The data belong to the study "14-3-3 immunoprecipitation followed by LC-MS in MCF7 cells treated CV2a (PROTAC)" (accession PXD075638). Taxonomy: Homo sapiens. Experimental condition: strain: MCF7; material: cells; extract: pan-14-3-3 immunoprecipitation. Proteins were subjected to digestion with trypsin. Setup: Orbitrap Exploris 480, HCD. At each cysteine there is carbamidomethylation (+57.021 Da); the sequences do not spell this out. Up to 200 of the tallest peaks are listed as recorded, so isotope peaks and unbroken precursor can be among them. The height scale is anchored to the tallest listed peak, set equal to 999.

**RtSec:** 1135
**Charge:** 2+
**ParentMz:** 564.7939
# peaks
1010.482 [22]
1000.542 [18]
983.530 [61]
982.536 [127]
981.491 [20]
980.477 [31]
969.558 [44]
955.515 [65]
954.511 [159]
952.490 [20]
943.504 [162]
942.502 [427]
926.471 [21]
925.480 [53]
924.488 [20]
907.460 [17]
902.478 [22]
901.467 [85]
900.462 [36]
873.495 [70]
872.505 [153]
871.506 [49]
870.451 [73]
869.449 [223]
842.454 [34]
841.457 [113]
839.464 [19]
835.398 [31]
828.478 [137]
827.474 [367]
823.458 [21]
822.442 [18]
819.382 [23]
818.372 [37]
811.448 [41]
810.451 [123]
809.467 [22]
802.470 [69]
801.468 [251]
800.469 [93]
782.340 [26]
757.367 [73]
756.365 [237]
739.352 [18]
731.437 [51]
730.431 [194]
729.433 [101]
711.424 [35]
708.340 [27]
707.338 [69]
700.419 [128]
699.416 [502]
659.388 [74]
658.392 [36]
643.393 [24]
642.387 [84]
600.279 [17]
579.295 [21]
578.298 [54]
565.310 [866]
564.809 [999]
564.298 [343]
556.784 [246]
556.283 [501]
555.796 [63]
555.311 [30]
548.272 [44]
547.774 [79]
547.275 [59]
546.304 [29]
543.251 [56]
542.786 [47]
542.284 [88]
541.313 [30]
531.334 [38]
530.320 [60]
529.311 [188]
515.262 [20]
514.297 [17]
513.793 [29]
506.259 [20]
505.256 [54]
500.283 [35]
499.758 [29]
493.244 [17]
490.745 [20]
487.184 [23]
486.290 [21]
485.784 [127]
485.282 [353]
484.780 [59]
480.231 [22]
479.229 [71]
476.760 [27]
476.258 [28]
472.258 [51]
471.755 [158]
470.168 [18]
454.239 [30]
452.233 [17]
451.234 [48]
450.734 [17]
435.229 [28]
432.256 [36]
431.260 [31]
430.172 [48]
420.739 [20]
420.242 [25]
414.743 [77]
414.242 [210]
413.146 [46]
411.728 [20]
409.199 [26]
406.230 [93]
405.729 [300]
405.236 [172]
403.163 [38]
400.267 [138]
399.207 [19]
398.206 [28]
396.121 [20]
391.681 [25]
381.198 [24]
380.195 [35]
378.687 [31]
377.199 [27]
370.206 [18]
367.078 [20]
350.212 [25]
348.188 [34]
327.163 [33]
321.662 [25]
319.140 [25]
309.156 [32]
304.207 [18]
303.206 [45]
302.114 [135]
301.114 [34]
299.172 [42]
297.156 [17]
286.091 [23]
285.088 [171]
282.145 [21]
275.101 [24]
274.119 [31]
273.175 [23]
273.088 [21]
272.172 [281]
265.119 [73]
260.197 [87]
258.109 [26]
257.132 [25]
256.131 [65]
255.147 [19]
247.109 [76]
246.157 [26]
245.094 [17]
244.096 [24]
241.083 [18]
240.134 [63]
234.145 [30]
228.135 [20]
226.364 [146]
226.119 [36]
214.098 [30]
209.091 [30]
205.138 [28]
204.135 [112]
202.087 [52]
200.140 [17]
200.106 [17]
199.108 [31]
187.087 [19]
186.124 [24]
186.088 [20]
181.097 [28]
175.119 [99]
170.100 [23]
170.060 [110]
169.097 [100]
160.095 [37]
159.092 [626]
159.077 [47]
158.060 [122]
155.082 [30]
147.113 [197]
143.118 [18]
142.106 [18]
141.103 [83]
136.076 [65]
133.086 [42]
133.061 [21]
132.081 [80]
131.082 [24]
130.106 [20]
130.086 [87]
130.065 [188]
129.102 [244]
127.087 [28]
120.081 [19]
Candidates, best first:
- WDQGLEKPR (0.99)
PTMs: none | Theoretical neutral mass: 1127.5724 Da | Precursor error: +0.8 ppm | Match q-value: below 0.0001 | Species: Homo sapiens | Precursor neutral mass: 1127.573 Da | Order not shown by the fragments: G4-L5
Annotation: y1 175.119, y2 272.172, y3 400.267, y4 529.311, y6 699.416, y6^2 350.212, y7 827.474, y7^2 414.242, y8 942.502, y8^2 471.755, b2 302.114, b3 430.172, b5 600.279, y2-17 255.147, y7-18 809.467, y7-17 810.451, y7-18^2 405.236, y7-17^2 405.729, y8-18 924.488, y8-17 925.480, b3-17 413.146, b4-17 470.168, a2 274.119, parent-17^2 556.283, int(QG) 186.088, int(QGL) 299.172, int(DQG) 301.114, imm. W 159.092, imm. W+i 160.095, y2+i 273.175, y7-17^2+i 406.230, y7^2+i 414.743, y8^2+i 472.258, y4+i 530.320, parent-17^2+i 556.784, y6+i 700.419, y7-17+i 811.448, y7+i 828.478, y8+i 943.504
Looks chimeric with: TGPAAAQVQVGK (2+, m/z 563.81): y1 147.113, b2 159.077, y2 204.135, b3 256.131, b5 398.206, y4 431.260, y6 658.392, y8 800.469, y9 871.506